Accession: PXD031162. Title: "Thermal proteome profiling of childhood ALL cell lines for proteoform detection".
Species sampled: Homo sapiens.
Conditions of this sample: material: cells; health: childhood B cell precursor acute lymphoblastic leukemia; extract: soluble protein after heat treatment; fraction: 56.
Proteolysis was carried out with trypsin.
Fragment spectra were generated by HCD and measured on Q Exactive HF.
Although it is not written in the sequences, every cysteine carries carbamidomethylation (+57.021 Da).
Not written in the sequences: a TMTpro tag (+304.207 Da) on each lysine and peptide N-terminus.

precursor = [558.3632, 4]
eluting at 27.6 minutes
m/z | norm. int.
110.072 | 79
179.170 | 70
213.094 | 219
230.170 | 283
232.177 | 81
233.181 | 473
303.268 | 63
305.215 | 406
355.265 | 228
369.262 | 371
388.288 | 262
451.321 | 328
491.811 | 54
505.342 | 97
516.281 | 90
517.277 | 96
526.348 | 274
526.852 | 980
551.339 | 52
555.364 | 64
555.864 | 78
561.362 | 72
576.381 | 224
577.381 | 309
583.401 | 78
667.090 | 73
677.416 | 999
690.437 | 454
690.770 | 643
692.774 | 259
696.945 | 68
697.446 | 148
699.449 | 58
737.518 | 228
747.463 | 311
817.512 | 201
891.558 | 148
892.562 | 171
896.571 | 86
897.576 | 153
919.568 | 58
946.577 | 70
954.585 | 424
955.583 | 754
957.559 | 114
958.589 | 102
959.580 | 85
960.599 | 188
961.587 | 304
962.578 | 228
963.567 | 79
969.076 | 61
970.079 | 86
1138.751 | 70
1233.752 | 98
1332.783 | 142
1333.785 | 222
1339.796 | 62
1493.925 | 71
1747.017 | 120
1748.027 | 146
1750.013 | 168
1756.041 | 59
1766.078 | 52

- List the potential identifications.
  1) KPSSLKPEK (0.95)

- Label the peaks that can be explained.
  [(305.215, "cleaved tag"), (369.262, "b1^2"), (451.321, "y1"), (555.364, "y4^2"), (555.864, "y4^2+i"), (561.362, "b5^2"), (677.416, "y3"), (737.518, "b1"), (747.463, "y8^2"), (817.512, "int PSSLK"), (1493.925, "y8")]

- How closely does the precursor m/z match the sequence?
  Theoretical m/z = 558.3623, thus error = +1.5 ppm.

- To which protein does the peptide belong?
  Zinc finger protein 609 (ZNF609, O15014), residues 639 to 647.

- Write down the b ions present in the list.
  b1 and b5.